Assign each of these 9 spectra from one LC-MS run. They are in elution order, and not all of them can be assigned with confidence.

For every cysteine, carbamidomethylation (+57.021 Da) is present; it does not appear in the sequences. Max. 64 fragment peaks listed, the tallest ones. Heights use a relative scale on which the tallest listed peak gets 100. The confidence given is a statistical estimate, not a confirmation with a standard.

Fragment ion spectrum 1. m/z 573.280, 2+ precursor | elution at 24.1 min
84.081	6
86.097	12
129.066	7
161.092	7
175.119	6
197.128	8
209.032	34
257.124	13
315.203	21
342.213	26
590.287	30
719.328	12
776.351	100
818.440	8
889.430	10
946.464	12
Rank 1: AGAGLGESEQAR
Estimated confidence: firm
Intensity explained: 64%; Bond coverage: 7 of 11; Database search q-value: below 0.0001; Protein: Peptidyl-dipeptidase Dcp (RAM_23615, A0A9R0NYY4); Taxon: Amycolatopsis mediterranei; Residues the ladder does not order: A1-G2, S8-A11
Fragment matches:
| m/z | ion |
|---|---|
| 175.119 | y1 |
| 590.287 | y5 |
| 719.328 | y6 |
| 776.351 | y7 |
| 889.430 | y8 |
| 946.464 | y9 |
| 129.066 | b2 |
| 257.124 | b4 |
| 86.097 | L/I immonium |

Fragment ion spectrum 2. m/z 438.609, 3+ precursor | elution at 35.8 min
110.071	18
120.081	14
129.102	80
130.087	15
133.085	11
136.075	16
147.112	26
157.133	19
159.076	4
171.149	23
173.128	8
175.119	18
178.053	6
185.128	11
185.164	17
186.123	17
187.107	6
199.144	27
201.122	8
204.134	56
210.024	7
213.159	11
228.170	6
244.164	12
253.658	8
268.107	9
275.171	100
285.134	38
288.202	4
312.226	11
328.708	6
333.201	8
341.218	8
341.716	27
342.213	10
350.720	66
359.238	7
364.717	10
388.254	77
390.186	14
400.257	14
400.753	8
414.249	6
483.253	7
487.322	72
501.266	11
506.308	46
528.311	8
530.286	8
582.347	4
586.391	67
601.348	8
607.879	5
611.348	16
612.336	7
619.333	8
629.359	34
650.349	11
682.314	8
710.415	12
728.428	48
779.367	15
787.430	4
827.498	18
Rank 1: VKKGDTVVVIAGK
Estimated confidence: firm
Intensity explained: 66%; Bond coverage: 10 of 12; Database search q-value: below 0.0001; Protein: Large ribosomal subunit protein uL24 (rplX, A0A9R0U661); Taxon: Amycolatopsis mediterranei; Residues the ladder does not order: K3-D5
Fragment matches:
| m/z | ion |
|---|---|
| 147.112 | y1 |
| 204.134 | y2 |
| 275.171 | y3 |
| 388.254 | y4 |
| 487.322 | y5 |
| 244.164 | y5^2 |
| 586.391 | y6 |
| 607.879 | y12^2 |
| 228.170 | b2 |
| 528.311 | b5 |
| 629.359 | b6 |
| 728.428 | b7 |
| 364.717 | b7^2 |
| 827.498 | b8 |
| 414.249 | b8^2 |
| 129.102 | y1-18 |
| 130.087 | y1-17 |
| 186.123 | y2-18 |
| 187.107 | y2-17 |
| 611.348 | b6-18 |
| 612.336 | b6-17 |
| 710.415 | b7-18 |
| 157.133 | int(IA-28) |
| 171.149 | int(VV-28) |
| 173.128 | int(TV-28) |
| 185.128 | int(IA) |
| 185.164 | int(VI-28) |
| 199.144 | int(VV) |
| 201.122 | int(TV) |
| 213.159 | int(VI) |
| 312.226 | int(VVI) |
| 341.218 | int(VIAG) |

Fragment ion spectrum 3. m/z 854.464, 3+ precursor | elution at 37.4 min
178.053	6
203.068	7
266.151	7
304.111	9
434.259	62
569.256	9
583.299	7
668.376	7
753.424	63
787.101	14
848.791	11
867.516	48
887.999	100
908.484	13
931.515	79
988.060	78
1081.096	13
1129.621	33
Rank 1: SDTPSVLSPSQKPVGVDPARPSIAR
Estimated confidence: good
Intensity explained: 90%; Bond coverage: 7 of 24; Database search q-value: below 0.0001; Protein: S-adenosyl methyltransferase (RAM_29985, A0A9R0P193); Taxon: Amycolatopsis mediterranei; Residues the ladder does not order: S1-D2, S5-V6, P9-D17, P18-R25
Fragment matches:
| m/z | ion |
|---|---|
| 867.516 | y8 |
| 434.259 | y8^2 |
| 887.999 | y17^2 |
| 931.515 | y18^2 |
| 988.060 | y19^2 |
| 1081.096 | y21^2 |
| 1129.621 | y22^2 |
| 203.068 | b2 |
| 304.111 | b3 |
| 753.424 | y7-17 |
| 569.256 | b6-18 |
| 848.791 | precursor-17^3 |

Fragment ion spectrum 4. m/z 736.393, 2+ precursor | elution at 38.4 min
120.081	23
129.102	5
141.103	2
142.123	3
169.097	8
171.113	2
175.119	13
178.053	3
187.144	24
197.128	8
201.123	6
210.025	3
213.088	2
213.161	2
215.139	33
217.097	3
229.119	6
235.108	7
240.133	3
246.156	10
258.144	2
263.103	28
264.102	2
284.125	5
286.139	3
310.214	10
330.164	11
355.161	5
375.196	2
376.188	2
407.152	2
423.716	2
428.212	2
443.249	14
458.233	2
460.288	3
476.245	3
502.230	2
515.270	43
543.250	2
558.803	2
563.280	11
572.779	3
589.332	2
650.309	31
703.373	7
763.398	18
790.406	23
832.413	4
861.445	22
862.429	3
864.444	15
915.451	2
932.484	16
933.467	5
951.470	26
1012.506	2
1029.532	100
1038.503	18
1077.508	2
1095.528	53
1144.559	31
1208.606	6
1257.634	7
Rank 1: LTIDPAASNETAIR
Estimated confidence: firm
Intensity explained: 65%; Bond coverage: 10 of 13; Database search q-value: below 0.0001; Protein: Aminoglycoside 6'-N-acetyltransferase (RAM_09685, A0A9R0NTL6); Taxon: Amycolatopsis mediterranei; Residues the ladder does not order: L1-T2, T11-I13
Fragment matches:
| m/z | ion |
|---|---|
| 175.119 | y1 |
| 460.288 | y4 |
| 589.332 | y5 |
| 703.373 | y6 |
| 790.406 | y7 |
| 861.445 | y8 |
| 932.484 | y9 |
| 1029.532 | y10 |
| 515.270 | y10^2 |
| 1144.559 | y11 |
| 572.779 | y11^2 |
| 1257.634 | y12 |
| 215.139 | b2 |
| 443.249 | b4 |
| 915.451 | y9-17 |
| 458.233 | y9-17^2 |
| 197.128 | b2-18 |
| 310.214 | b3-18 |
| 1095.528 | b11-18 |
| 187.144 | a2 |
| 141.103 | int(PA-28) |
| 169.097 | int(PA) |
| 201.123 | int(ID-28) |
| 213.088 | int(DP) |
| 229.119 | int(ID) |
| 240.133 | int(PAA) |
| 284.125 | int(DPA) |
| 330.164 | int(TID) |
| 355.161 | int(DPAA) |
Likely also present: FDIGSSTISSTEAR (2+, m/z 735.86): y2 246.156, b2 263.103, y3 375.196, b3 376.188, y4 476.245, y5 563.280, y6 650.309, y7 763.398, y8 864.444, y9 951.470, y10 1038.503, y12 1208.606

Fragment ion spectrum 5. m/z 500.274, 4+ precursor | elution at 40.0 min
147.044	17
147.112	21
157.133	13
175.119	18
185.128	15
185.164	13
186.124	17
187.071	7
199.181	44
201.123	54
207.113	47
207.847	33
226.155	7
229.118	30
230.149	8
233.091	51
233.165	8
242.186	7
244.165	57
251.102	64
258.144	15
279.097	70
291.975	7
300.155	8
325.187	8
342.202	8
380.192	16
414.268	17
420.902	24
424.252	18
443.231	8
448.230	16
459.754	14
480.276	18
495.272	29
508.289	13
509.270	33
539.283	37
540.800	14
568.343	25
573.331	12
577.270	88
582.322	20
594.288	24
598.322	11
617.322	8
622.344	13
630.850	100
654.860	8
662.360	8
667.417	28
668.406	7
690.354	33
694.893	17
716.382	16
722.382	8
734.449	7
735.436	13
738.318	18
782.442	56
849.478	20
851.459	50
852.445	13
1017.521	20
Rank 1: RSFGELLDTKPEHLVEK
Estimated confidence: good
Intensity explained: 17%; Bond coverage: 7 of 16; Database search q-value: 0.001; Protein: Large ribosomal subunit protein uL13 (rplM, A0A9R0NRE3); Taxon: Amycolatopsis mediterranei; Residues the ladder does not order: R1-G4, T9-K10, P11-E16
Fragment matches:
| m/z | ion |
|---|---|
| 147.112 | y1 |
| 851.459 | y7 |
| 540.800 | y9^2 |
| 598.322 | y10^2 |
| 654.860 | y11^2 |
| 448.230 | b4 |
| 577.270 | b5 |
| 690.354 | b6 |
| 258.144 | y2-18 |
| 662.360 | a6 |

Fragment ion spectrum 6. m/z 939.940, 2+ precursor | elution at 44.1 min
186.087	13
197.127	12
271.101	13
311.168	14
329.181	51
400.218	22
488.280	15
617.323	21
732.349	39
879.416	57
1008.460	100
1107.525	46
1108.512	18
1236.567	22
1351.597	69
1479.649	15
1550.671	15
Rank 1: LTNAQDEVEFDENNIK
Estimated confidence: firm
Intensity explained: 92%; Bond coverage: 10 of 15; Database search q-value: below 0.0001; Protein: Penicillin binding protein (RAM_47625, A0A9R0PB82); Taxon: Amycolatopsis mediterranei; Residues the ladder does not order: L1-N3, N13-K16
Fragment matches:
| m/z | ion |
|---|---|
| 488.280 | y4 |
| 617.323 | y5 |
| 732.349 | y6 |
| 879.416 | y7 |
| 1008.460 | y8 |
| 1107.525 | y9 |
| 1236.567 | y10 |
| 1351.597 | y11 |
| 1479.649 | y12 |
| 329.181 | b3 |
| 400.218 | b4 |
| 197.127 | b2-18 |
| 311.168 | b3-18 |
| 186.087 | int(NA) |

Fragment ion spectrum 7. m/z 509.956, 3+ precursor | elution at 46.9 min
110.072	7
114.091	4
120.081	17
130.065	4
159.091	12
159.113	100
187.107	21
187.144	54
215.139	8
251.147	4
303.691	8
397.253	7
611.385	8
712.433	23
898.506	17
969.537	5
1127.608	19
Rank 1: SVTLGTAWTTLHLK
Estimated confidence: firm
Intensity explained: 90%; Bond coverage: 7 of 13; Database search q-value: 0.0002; Protein: Oxidoreductase (RAM_01440, A0A9R0NQI7); Taxon: Amycolatopsis mediterranei; Residues the ladder does not order: S1-V2, T3-L4, G5-T6, T10-L11, H12-K14
Fragment matches:
| m/z | ion |
|---|---|
| 397.253 | y3 |
| 611.385 | y5 |
| 712.433 | y6 |
| 898.506 | y7 |
| 969.537 | y8 |
| 1127.608 | y10 |
| 187.107 | b2 |
| 159.113 | a2 |
| 187.144 | int(TL-28) |
| 215.139 | int(TL) |
| 251.147 | int(LH) |
| 110.072 | H immonium |
| 159.091 | W immonium |

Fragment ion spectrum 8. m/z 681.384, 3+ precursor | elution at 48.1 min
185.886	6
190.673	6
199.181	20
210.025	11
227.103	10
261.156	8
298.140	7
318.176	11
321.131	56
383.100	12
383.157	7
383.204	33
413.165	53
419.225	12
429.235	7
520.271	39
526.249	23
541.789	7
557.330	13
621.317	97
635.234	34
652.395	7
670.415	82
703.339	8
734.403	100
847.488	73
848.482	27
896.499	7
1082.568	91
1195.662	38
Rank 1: KLESVLPEADIIITTTGNK
Estimated confidence: firm
Intensity explained: 76%; Bond coverage: 11 of 18; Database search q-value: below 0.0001; Protein: Adenosylhomocysteinase (ahcY, A0A9R0UD78); Taxon: Amycolatopsis mediterranei; Residues the ladder does not order: K1-V5, P7-E8, A9-D10, N18-K19
Fragment matches:
| m/z | ion |
|---|---|
| 261.156 | y2 |
| 318.176 | y3 |
| 419.225 | y4 |
| 520.271 | y5 |
| 621.317 | y6 |
| 734.403 | y7 |
| 847.488 | y8 |
| 557.330 | b5 |
| 670.415 | b6 |
| 896.499 | b8 |
| 1082.568 | b10 |
| 541.789 | b10^2 |
| 1195.662 | b11 |
| 652.395 | b6-18 |
| 227.103 | int(PE) |
| 298.140 | int(PEA) |
| 413.165 | int(PEAD) |
| 429.235 | int(LESV) |
| 526.249 | int(PEADI) |

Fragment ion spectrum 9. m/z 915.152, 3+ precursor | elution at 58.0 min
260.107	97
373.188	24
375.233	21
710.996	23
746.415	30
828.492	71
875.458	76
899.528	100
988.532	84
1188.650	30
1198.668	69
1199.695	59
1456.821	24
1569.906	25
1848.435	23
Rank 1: ELNEKAEEELTGLVSLLESQGVTVR
Estimated confidence: tentative
Fragment matches:
| m/z | ion |
|---|---|
| 375.233 | y3 |
| 746.415 | y7 |
| 875.458 | y8 |
| 988.532 | y9 |
| 1188.650 | y11 |

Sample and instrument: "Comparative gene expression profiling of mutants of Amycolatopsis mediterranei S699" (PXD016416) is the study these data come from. Sample organism: Amycolatopsis mediterranei S699. Conditions of this sample: material: cells. The protein sample was treated with trypsin for digestion. Instrument for these spectra: Q Exactive.